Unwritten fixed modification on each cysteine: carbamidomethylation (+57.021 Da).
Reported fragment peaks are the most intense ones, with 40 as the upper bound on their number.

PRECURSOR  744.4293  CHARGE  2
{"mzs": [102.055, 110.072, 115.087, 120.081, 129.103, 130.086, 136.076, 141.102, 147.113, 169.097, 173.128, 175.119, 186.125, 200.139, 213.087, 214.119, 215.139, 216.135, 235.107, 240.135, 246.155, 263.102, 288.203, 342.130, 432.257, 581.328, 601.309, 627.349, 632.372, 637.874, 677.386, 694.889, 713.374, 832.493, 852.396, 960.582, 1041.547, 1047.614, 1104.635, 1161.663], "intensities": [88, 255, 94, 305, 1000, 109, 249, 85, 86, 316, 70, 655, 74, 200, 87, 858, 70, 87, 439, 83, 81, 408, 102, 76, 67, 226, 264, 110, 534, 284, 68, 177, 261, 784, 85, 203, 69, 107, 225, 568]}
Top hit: VNLGGSKSISISVAR
Assignment confidence: almost certain
Modified residues: none
Elemental formula: C63H114N20O21
Precursor error: -1.8 ppm
Bond coverage: 11 of 14
Precursor neutral mass: 1486.844 Da
Order not fixed by the main ion series: S8-I9, S10-I11, S12-V13
Labelled peaks: y1 175.119, a2 186.125, b2 214.119, internal SK 216.135, y2 246.155, y4 432.257, y12^2 581.328, y6 632.372, y13^2 637.874, y14^2 694.889, y8 832.493, y9 960.582, y10 1047.614, y11 1104.635, y12 1161.663

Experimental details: The sample was prepared from Homo sapiens. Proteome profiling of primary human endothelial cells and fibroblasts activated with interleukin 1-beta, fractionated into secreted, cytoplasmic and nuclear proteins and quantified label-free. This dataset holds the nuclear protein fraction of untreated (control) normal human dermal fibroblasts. These are HCD spectra.